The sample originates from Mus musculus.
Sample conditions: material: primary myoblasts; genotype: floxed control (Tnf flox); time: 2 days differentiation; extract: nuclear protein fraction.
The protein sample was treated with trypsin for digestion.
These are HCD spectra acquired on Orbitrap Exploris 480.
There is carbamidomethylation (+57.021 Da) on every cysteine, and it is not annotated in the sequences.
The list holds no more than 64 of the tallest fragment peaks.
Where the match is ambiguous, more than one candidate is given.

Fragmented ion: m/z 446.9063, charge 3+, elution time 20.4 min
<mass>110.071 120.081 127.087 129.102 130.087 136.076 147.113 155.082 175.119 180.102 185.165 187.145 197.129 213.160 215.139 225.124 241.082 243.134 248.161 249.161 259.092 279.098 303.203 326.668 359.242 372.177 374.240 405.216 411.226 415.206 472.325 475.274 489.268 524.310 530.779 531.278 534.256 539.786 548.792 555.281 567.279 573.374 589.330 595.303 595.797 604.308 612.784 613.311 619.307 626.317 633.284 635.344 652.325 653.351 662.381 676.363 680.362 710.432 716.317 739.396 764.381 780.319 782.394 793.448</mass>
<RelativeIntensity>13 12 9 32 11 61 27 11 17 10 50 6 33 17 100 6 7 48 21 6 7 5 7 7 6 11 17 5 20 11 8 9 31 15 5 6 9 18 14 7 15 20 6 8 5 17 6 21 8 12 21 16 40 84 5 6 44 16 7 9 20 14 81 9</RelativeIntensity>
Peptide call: LEEEQHTLLAR (99%)
Calculated monoisotopic mass: 1337.6939 Da | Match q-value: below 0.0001 | Protein: Inhibitor of nuclear factor kappa-B kinase-interacting protein (Ikbip, Q9DBZ1) | Location: 238-248
Fragment assignments: 215.139 is a2, 243.134 is b2, 613.311 is y10(2+), 573.374 is y5, 539.786 is y9-H2O(2+), 604.308 is y10-H2O(2+), 175.119 is y1, 710.432 is y6, 548.792 is y9(2+), 110.071 is Imm-H, 372.177 is b3, 472.325 is y4, 359.242 is y3, 225.124 is b2-H2O